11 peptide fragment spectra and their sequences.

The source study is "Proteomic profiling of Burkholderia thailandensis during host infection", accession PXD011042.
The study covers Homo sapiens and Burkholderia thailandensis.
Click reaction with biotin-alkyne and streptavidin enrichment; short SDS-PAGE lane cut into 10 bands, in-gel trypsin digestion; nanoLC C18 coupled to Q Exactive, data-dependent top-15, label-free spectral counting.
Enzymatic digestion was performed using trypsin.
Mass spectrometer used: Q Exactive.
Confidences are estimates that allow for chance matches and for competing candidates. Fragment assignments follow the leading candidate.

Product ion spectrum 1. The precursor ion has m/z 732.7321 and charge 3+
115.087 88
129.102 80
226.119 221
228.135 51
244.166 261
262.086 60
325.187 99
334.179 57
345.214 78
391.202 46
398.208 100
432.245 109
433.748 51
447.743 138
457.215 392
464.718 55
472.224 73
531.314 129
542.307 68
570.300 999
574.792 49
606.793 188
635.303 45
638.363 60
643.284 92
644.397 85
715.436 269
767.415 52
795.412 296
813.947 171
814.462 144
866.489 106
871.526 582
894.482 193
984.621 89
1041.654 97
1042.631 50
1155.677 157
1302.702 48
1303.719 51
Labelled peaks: 244.166: y2 +PK, 345.214: y3 +T, 432.245: y4 +S, 531.314: y5 +V, 644.397: y6 +I, 715.436: y7 +A, 871.526: y9 +GV, 1155.677: y12 +NGL, 1302.702: y13 +M[Oxidation], 813.947: y16^2 +PQV, 457.215: b4, 570.300: b5 +I, 334.179: b6^2 +P, 795.412: b7 +Q, 398.208: b7^2, 894.482: b8 +V, 447.743: b8^2, 606.793: b11^2 +M[Oxidation]NG, 129.102: y1-H2O, 542.307: a5, 767.415: a7, 866.489: a8, 226.119: int PQ, 228.135: int QV, 262.086: int M[Oxidation]N, 325.187: int PQV, 472.224: int PQVM[Oxidation], 643.284: int PQVM[Oxidation]NG
Peptide: GRNEIPQVM[Oxidation]NGLGVAIVSTPK
Est. probability: 99%

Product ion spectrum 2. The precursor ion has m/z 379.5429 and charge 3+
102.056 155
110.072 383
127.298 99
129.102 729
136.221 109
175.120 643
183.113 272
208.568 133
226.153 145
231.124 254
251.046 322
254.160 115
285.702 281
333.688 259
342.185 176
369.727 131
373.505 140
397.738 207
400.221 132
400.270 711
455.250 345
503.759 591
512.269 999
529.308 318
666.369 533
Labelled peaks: 175.120: y1 +R, 400.270: y3 +PK, 529.308: y4 +E, 666.369: y5 +H, 333.688: y5^2, 397.738: y6^2 +K, 455.250: y7^2 +D, 512.269: y8^2 +N, 503.759: y8-NH3^2, 102.056: immonium E, 110.072: immonium H
Peptide: LNDKHEPKR
Est. probability: 99%

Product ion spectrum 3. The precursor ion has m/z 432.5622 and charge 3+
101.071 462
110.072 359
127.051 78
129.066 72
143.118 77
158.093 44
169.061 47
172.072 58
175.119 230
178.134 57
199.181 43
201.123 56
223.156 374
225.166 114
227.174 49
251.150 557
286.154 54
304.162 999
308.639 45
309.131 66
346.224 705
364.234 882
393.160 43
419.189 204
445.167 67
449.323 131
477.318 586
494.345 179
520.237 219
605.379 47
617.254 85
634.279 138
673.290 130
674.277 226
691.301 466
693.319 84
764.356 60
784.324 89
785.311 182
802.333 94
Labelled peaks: 175.119: y1 +R, 304.162: y2 +E, 419.189: y3 +D, 520.237: y4 +T, 634.279: y5 +N, 691.301: y6 +G, 251.150: b2 +HI, 364.234: b3 +L, 477.318: b4 +I, 605.379: b5 +Q, 158.093: y1-NH3, 286.154: y2-H2O, 617.254: y5-NH3, 308.639: y5-H2O^2, 309.131: y5-NH3^2, 673.290: y6-H2O, 674.277: y6-NH3, 802.333: y7-NH3, 346.224: b3-H2O, 223.156: a2, 449.323: a4, 172.072: int GN, 199.181: int IL-CO, 227.174: int IL, 101.071: immonium Q, 110.072: immonium H
Peptide: HILIQGNTDER
Est. probability: 99%

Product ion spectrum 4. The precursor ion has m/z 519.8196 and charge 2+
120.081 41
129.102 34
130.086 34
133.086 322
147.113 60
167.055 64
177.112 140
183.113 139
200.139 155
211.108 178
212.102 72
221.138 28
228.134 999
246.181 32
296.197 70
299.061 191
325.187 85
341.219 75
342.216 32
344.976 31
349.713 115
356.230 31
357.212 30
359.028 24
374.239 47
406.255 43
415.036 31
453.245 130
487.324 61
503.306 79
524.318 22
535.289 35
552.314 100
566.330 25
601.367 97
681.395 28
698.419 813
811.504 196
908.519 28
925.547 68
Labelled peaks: 147.113: y1 +K, 246.181: y2 +V, 374.239: y3 +Q, 487.324: y4 +L, 601.367: y5 +N, 698.419: y6 +P, 349.713: y6^2, 811.504: y7 +L, 406.255: y7^2, 925.547: y8 +N, 228.134: b2 +LN, 341.219: b3 +L, 552.314: b5 +PN, 129.102: y1-H2O, 130.086: y1-NH3, 356.230: y3-H2O, 357.212: y3-NH3, 681.395: y6-NH3, 908.519: y8-NH3, 211.108: b2-NH3, 535.289: b5-NH3, 200.139: a2, 524.318: a5, 212.102: int PN, 325.187: int NLP, 453.245: int PNLQ
Peptide: LNLPNLQVK
Est. probability: 99%

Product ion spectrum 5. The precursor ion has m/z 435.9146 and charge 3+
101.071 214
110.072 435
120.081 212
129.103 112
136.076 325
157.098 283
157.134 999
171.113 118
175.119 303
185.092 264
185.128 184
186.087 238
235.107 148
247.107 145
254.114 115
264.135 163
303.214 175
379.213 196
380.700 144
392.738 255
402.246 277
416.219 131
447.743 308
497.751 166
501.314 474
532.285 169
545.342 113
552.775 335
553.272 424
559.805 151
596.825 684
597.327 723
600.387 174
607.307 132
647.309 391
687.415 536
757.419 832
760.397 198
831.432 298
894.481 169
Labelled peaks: 175.119: y1 +R, 303.214: y2 +K, 545.342: y4 +EL, 757.419: y6 +PD, 379.213: y6^2, 894.481: y7 +H, 447.743: y7^2, 596.825: y10^2 +GQI, 171.113: b2 +LG, 559.805: y9-NH3^2, 532.285: b5-NH3, 101.071: immonium Q, 110.072: immonium H, 597.327: y10^2 M+1
Peptide: LGQIHPDELKR
Est. probability: 99%

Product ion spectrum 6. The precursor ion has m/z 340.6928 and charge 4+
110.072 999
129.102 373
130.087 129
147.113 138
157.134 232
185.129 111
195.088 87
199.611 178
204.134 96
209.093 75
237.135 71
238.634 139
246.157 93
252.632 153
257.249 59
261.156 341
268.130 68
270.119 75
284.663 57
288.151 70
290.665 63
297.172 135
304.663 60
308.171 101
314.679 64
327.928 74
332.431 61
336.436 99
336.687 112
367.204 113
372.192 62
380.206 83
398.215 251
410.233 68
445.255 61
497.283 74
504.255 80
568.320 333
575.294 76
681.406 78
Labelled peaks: 147.113: y1 +K, 204.134: y2 +G, 261.156: y3 +G, 398.215: y4 +H, 199.611: y4^2, 497.283: y5 +V, 568.320: y6 +A, 284.663: y6^2, 681.406: y7 +I, 445.255: y9^2 +HA, 297.172: y9^3, 372.192: b3 +NKE, 304.663: b5^2 +VH, 367.204: b10^3, 129.102: y1-H2O, 130.087: y1-NH3, 380.206: y4-H2O, 336.436: prec-NH3^4, 157.134: int AI-CO, 185.129: int AI, 195.088: int HG, 237.135: int VH, 308.171: int VHA, 110.072: immonium H, 336.687: prec-NH3^4 M+1
Peptide: NKEVHAIAVHGGK
Est. probability: 99%

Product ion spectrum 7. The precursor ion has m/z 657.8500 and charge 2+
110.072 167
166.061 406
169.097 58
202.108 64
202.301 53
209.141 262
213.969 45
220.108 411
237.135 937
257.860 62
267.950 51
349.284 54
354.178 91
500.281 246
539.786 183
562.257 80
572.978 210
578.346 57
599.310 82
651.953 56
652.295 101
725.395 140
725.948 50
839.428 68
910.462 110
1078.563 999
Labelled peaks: 500.281: y4, 725.395: y6 +PQ, 839.428: y7 +N, 910.462: y8 +A, 1078.563: y10 +PA, 539.786: y10^2, 237.135: b2 +VH, 209.141: a2, 169.097: int PA, 354.178: int QPQ, 110.072: immonium H
Peptide: VHPAANPQPQQK
Est. probability: 90%

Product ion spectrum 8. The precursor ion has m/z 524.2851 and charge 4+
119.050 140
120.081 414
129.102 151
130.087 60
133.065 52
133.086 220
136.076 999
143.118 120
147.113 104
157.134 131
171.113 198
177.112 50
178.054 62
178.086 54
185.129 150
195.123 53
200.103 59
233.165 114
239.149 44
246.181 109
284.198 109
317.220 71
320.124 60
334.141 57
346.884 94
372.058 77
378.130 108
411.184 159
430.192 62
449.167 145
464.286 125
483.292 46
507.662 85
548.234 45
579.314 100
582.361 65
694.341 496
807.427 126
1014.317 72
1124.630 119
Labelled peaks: 147.113: y1 +K, 246.181: y2 +V, 317.220: y3 +A, 464.286: y4 +F, 579.314: y5 +D, 694.341: y6 +D, 807.427: y7 +I, 171.113: b2 +VA, 284.198: b3 +I, 483.292: b5 +AQ, 582.361: b6 +V, 1124.630: b11, 129.102: y1-H2O, 130.087: y1-NH3, 143.118: a2, 157.134: int AI-CO, 185.129: int AI, 200.103: int AQ, 334.141: int DFA, 378.130: int DDF, 430.192: int KDEG, 449.167: int DDFA, 120.081: immonium F, 136.076: immonium Y
Peptide: VAIAQVLKDEGYIDDFAVK
Est. probability: 99%

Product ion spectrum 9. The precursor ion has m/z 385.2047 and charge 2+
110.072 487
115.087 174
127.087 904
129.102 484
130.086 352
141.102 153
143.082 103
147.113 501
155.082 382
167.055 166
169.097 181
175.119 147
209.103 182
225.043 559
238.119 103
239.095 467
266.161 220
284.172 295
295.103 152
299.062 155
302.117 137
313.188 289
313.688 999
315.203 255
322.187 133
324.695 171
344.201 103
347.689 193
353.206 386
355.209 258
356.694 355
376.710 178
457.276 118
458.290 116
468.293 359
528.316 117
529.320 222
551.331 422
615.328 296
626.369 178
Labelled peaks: 147.113: y1 +K, 284.172: y2 +H, 355.209: y3 +A, 468.293: y4 +L, 615.328: y5 +M[Oxidation], 356.694: y6^2 +P, 155.082: b2 +GP, 302.117: b3 +M[Oxidation], 129.102: y1-H2O, 130.086: y1-NH3, 266.161: y2-H2O, 551.331: y5-CH4SO, 324.695: y6-CH4SO^2, 238.119: b3-CH4SO, 127.087: a2, 353.206: prec-CH4SO^2, 322.187: int LAH, 110.072: immonium H
Peptide: GPM[Oxidation]LAHK
Est. probability: 99%

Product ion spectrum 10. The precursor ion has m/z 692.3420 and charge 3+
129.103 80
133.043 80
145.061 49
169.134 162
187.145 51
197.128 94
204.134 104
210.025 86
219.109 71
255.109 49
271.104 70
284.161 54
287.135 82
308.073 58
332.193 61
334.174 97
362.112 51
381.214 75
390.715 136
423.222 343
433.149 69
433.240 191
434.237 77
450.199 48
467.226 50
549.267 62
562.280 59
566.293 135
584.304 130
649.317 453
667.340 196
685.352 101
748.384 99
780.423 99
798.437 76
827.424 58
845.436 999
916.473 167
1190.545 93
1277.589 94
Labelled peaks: 204.134: y2 +GK, 332.193: y3 +Q, 433.240: y4 +T, 562.280: y5 +E, 649.317: y6 +S, 748.384: y7 +V, 845.436: y8 +P, 423.222: y8^2, 916.473: y9 +A, 1190.545: y12 +GGC[Carbamidomethyl], 1277.589: y13 +S, 287.135: b3 +QGT, 584.304: b6 +PTV, 685.352: b7 +T, 798.437: b8 +I, 129.103: y1-H2O, 827.424: y8-H2O, 467.226: b5-H2O, 566.293: b6-H2O, 667.340: b7-H2O, 780.423: b8-H2O, 145.061: int SG, 169.134: int PV-CO, 197.128: int PV, 284.161: int PVS, 362.112: int SGGC[Carbamidomethyl], 133.043: immonium C(cam)
Peptide: QGTPTVTISGGC[Carbamidomethyl]APVSETQGK
Est. probability: 99%

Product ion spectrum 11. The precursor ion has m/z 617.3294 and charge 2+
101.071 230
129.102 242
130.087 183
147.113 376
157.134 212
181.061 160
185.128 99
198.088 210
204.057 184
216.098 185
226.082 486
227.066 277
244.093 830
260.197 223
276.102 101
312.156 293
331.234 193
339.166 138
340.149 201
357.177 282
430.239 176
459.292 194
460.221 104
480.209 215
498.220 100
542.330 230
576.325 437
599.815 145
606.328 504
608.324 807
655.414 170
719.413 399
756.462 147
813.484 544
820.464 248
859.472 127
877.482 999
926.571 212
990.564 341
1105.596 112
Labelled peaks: 147.113: y1 +K, 260.197: y2 +L, 331.234: y3 +A, 459.292: y4 +Q, 606.328: y5 +M[Oxidation], 719.413: y6 +I, 820.464: y7 +T, 877.482: y8 +G, 990.564: y9 +I, 1105.596: y10 +D, 244.093: b2 +QD, 357.177: b3 +I, 129.102: y1-H2O, 130.087: y1-NH3, 542.330: y5-CH4SO, 655.414: y6-CH4SO, 756.462: y7-CH4SO, 813.484: y8-CH4SO, 859.472: y8-H2O, 430.239: y8-H2O^2, 926.571: y9-CH4SO, 226.082: b2-H2O, 227.066: b2-NH3, 339.166: b3-H2O, 340.149: b3-NH3, 498.220: b5-NH3, 101.071: a1, 216.098: a2, 608.324: prec-H2O^2, 157.134: int AL-CO, 185.128: int AL, 276.102: int M[Oxidation]Q, 460.221: int IM[Oxidation]QA
Peptide: QDIGTIM[Oxidation]QALK
Est. probability: 99%